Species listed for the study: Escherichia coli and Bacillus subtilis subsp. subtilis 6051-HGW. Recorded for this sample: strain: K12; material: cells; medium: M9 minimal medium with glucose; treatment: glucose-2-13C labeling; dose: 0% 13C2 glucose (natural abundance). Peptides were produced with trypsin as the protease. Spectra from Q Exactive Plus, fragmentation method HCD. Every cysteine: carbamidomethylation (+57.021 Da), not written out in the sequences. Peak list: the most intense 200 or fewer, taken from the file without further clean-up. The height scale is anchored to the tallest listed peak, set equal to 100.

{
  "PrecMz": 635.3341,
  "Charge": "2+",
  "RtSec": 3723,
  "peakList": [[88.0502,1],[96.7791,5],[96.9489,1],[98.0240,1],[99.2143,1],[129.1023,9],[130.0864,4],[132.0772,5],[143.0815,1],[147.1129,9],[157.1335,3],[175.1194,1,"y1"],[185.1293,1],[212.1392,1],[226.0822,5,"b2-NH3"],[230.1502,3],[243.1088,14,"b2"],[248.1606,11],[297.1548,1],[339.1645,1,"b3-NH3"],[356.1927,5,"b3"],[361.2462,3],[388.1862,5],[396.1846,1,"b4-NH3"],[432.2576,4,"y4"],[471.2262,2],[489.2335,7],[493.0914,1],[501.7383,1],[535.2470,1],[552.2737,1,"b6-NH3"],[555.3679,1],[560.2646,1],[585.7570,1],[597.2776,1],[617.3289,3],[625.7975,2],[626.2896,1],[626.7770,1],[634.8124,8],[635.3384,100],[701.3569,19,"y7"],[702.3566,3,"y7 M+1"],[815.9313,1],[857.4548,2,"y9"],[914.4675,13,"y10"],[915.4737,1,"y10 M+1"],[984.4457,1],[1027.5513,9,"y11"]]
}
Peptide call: NQLGGVPGDVASR [0.90]
Matched intensity: 28%; Cleavages seen: 6 of 12; Source protein: Ferric citrate uptake sigma factor regulator FecR (fecR, P23485); Location: 58-70; Precursor neutral mass: 1268.654 Da; Order not fixed by the main ion series: N1-Q2, G5-V6, P7-D9, V10-S12